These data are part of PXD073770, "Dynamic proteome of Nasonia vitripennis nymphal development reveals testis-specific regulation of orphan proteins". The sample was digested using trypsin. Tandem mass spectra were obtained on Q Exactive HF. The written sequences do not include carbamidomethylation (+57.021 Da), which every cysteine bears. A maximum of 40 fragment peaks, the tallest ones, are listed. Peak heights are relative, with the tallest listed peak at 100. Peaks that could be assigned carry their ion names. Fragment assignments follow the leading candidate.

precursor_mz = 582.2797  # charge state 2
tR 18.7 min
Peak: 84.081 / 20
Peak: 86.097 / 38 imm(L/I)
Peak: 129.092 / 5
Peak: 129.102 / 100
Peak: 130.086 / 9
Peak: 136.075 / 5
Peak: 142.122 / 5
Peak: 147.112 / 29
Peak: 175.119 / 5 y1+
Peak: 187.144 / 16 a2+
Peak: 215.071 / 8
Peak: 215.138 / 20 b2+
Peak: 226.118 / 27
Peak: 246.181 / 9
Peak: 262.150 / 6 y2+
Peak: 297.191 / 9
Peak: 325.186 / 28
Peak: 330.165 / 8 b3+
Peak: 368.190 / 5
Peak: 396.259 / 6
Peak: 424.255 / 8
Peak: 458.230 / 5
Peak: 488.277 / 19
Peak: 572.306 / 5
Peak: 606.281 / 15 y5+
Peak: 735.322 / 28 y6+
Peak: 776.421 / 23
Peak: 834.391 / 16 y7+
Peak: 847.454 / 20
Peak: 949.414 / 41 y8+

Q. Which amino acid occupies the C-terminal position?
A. Arginine, i.e. R.

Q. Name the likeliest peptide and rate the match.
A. LTDVETNESR
ID confidence: 99%

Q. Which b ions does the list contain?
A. b2 and b3.

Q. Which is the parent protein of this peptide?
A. protein-tyrosine-phosphatase (A0A7M7Q5L3), residues 175 to 184; it is shared, with other genes numbering 3.